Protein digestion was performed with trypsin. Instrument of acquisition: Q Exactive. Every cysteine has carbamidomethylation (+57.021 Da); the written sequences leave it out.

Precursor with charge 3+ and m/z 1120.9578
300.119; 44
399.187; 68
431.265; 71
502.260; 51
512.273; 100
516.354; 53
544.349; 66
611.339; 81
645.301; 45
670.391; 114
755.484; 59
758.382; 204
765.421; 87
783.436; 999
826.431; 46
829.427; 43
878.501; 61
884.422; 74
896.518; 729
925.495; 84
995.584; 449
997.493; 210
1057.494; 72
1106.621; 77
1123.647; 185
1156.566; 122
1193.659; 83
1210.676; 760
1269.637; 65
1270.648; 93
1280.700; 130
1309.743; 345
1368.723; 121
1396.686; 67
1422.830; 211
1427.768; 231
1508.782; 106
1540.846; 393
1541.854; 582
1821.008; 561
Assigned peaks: 502.260 y5 | 783.436 y8 | 896.518 y9 | 995.584 y10 | 1123.647 y11 | 1210.676 y12 | 1309.743 y13 | 1422.830 y14 | 1821.008 y18 | 431.265 b4 | 544.349 b5 | 1280.700 b15 | 1427.768 b16 | 1540.846 b17 | 765.421 y8-H2O | 878.501 y9-H2O | 1106.621 y11-NH3 | 1193.659 y12-NH3 | 1541.854 y33-H2O 2+ | 516.354 a5 | 300.119 int. PSD | 399.187 int. PSDV | 512.273 int. PSDVL | 611.339 int. PSDVLV
Likeliest peptide: IFLGLPAAPGAAGSGFIPSDVLVSQVLPAINGSPK - 90%
PTMs: none | Calculated monoisotopic mass: 3359.8493 Da | Precursor error: +0.7 ppm | Intensity explained: 81% | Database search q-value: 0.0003 | Measured neutral mass: 3359.852 Da | Order not shown by the fragments: I1-G4, P6-G15, P18-V21, P28-I30, N31-K35